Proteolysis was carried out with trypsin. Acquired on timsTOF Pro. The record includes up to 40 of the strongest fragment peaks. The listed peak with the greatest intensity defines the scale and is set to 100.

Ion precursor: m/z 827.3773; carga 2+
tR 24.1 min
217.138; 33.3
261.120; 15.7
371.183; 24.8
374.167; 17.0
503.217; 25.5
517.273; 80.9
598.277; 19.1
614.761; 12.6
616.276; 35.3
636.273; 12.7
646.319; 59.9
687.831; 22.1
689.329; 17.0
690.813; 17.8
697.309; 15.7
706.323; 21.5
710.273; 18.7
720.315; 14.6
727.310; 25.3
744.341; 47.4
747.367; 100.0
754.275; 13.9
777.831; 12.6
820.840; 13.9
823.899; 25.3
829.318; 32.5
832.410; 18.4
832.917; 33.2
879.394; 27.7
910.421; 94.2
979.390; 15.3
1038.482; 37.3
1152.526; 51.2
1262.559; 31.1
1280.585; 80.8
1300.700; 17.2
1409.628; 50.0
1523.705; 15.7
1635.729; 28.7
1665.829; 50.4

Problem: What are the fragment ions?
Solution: a2 217.138; y4 517.273; b5 616.276; y5 646.319; b6-NH3 727.310; b6 744.341; y6 747.367; y7 910.421; y8 1038.482; y9 1152.526; y10-H2O 1262.559; y10 1280.585; y11 1409.628

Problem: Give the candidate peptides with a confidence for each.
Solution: MLEQNQYTEDNIR
Confidence: 99%

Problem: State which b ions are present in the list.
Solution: b5 and b6.

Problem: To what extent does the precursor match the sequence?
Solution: Calculated m/z: 827.3805; error: -3.9 ppm.